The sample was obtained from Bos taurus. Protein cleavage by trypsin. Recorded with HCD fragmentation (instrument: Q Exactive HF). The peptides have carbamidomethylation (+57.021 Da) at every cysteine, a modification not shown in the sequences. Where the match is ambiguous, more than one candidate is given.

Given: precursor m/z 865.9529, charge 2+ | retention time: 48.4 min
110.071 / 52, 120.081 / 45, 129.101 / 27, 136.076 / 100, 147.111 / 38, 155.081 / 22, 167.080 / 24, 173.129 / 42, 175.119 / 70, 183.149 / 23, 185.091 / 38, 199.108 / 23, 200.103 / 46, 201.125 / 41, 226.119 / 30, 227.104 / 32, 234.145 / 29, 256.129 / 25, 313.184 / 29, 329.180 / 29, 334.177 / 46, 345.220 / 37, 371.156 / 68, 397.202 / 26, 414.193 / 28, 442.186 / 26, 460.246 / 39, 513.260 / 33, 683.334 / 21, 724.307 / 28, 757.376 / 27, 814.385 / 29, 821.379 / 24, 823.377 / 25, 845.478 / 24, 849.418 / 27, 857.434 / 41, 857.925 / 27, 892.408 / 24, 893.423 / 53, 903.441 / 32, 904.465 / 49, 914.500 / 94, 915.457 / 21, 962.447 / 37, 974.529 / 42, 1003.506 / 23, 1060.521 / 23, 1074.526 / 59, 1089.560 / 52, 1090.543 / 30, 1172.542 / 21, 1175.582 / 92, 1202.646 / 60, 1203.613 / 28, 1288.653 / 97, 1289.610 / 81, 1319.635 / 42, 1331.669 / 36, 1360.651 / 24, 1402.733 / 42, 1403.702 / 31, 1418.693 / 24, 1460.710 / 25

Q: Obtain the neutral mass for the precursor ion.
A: Take the m/z, subtract 1.00728, multiply what remains by 2, and you get 1729.891 Da.

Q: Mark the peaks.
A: y1 175.119, y7 845.478, y8 974.529, y9 1089.560, y10 1202.646, y11 1331.669, y12 1402.733, b2 201.125, b3 329.180, b7 757.376, a2 173.129, precursor-NH3²⁺ 857.434

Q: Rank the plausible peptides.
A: SLQAELDEVNKELSR [very high]

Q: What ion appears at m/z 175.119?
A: m/z 175.119 is identified as y1, representing the last residue (R), charge 1+.

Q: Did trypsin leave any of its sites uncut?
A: 1 altogether: after K11.